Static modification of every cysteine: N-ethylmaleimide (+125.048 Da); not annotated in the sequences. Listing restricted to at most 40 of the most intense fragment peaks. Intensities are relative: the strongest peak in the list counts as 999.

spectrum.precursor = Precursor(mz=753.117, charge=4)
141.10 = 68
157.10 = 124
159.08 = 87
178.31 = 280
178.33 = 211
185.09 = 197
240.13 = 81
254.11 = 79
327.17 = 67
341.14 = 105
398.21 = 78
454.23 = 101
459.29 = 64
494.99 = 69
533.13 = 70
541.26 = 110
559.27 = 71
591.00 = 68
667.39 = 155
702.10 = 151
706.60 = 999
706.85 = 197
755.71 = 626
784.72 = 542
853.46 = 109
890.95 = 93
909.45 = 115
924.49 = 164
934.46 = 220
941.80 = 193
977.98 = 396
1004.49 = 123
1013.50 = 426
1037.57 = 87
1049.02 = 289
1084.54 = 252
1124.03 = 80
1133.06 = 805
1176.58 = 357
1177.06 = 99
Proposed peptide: DAPSSSLSPAAASSASDRDAQIAADHALAQK [secure, 99%]
Theoretical neutral mass: 3008.4435 Da; Explained intensity: 82%; Cleavages seen: 15 of 30; From protein: Actin cytoskeleton-regulatory complex protein SLA1 (FGENESH: predicted gene_2.249, A0A0K3C6B2); Position in protein: 777-807; Residues the ladder does not order: D1-A2, S4-L7, A15-Q21, A24-D25, H26-A27, L28-K31
Fragment assignments:
459.29 → y4
667.39 → y6
853.46 → y8
924.49 → y9
1037.57 → y10
890.95 → y17++
934.46 → y18++
977.98 → y19++
1013.50 → y20++
1049.02 → y21++
1084.54 → y22++
1133.06 → y23++
755.71 → y23+++
1176.58 → y24++
784.72 → y24+++
909.45 → y28+++
941.80 → y29+++
706.60 → y29++++
454.23 → y9-NH3++
1004.49 → y20-H2O++
159.08 → a2
157.10 → internal PS-CO
185.09 → internal PS
240.13 → internal PAA
327.17 → internal SPAA
706.85 → y29++++ iso1

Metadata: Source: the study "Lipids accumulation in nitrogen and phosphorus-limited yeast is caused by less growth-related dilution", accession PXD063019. The study's record names Yarrowia lipolytica and Rhodotorula toruloides. Sample conditions: strain: IFO0880; material: cells; method: label-free data-dependent acquisition, Orbitrap Fusion Lumos. Proteins were subjected to digestion with trypsin. Peptides were fragmented with HCD.